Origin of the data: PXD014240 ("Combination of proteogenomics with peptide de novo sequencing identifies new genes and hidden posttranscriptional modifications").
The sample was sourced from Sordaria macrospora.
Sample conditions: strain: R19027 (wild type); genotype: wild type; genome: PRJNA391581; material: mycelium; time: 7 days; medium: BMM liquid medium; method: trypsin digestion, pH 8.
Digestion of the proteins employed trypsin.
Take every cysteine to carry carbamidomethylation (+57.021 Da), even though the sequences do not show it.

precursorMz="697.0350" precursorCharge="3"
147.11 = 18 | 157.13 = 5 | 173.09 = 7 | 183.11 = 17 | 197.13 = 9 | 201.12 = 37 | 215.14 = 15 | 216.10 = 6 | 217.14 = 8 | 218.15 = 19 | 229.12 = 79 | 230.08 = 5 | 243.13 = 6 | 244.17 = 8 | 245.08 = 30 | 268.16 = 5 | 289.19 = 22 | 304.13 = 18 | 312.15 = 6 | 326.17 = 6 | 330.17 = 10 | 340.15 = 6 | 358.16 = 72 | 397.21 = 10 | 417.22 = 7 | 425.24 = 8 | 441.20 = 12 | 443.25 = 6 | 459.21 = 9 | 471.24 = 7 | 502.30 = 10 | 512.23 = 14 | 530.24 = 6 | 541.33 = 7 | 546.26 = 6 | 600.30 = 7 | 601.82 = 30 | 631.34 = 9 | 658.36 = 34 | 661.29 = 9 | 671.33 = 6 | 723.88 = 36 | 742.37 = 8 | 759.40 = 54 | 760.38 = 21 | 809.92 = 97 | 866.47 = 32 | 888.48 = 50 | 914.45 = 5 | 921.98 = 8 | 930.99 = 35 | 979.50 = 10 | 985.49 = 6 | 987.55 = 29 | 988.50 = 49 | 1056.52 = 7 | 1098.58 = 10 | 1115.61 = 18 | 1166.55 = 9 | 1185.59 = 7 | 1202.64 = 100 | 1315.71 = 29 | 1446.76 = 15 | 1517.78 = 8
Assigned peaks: 147.11 -> y1, 218.15 -> y2, 289.19 -> y3, 631.34 -> y6, 760.38 -> y7, 888.48 -> y8, 987.55 -> y9, 1115.61 -> y10, 1202.64 -> y11, 601.82 -> y11^2+, 1315.71 -> y12, 658.36 -> y12^2+, 1446.76 -> y13, 723.88 -> y13^2+, 759.40 -> y14^2+, 809.92 -> y15^2+, 866.47 -> y16^2+, 930.99 -> y17^2+, 988.50 -> y18^2+, 229.12 -> b2, 358.16 -> b3, 471.24 -> b4, 742.37 -> y7-H2O, 1098.58 -> y10-NH3, 921.98 -> y17-H2O^2+, 979.50 -> y18-H2O^2+, 340.15 -> b3-H2O, 201.12 -> a2, 330.17 -> a3, 443.25 -> a4, 173.09 -> internal-TA, 197.13 -> internal-LT-H2O, 215.14 -> internal-LT, 216.10 -> internal-SQ, 243.13 -> internal-EL, 245.08 -> internal-DE, 304.13 -> internal-TAM, 417.22 -> internal-LTAM, 459.21 -> internal-DELT
Peptide: IDELTAMISQVKEENVAAK
Match confidence: 99%
Molecular formula: C89H153N23O32S
Intensity explained: 84%
Organism: Sordaria macrospora
Neutral mass: 2088.083 Da